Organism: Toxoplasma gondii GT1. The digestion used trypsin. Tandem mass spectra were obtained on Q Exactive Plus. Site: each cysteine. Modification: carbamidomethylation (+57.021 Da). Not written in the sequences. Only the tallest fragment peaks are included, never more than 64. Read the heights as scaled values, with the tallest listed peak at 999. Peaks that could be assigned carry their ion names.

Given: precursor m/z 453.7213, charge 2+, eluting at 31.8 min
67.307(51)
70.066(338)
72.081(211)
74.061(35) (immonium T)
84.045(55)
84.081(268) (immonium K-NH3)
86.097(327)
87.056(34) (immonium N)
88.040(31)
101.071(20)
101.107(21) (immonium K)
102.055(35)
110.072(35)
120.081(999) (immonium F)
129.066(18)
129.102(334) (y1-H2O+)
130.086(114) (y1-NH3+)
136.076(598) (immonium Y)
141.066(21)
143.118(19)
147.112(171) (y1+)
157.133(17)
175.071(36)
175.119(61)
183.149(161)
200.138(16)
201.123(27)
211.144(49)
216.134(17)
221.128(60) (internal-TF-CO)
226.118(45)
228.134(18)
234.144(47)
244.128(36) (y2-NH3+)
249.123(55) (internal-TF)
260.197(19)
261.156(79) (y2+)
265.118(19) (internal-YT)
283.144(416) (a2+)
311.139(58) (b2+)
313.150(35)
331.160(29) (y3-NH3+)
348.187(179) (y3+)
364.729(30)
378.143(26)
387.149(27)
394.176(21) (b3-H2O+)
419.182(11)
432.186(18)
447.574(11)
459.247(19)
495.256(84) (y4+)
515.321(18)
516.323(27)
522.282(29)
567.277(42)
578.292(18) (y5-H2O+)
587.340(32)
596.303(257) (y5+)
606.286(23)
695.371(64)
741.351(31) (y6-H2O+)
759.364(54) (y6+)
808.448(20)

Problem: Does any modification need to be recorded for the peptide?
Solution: The answer is no.

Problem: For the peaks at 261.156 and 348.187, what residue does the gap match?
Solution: Delta = 87.031; match: serine (S) (residue mass 87.032).

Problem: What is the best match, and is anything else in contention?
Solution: FYTFSNK
How sure: 99%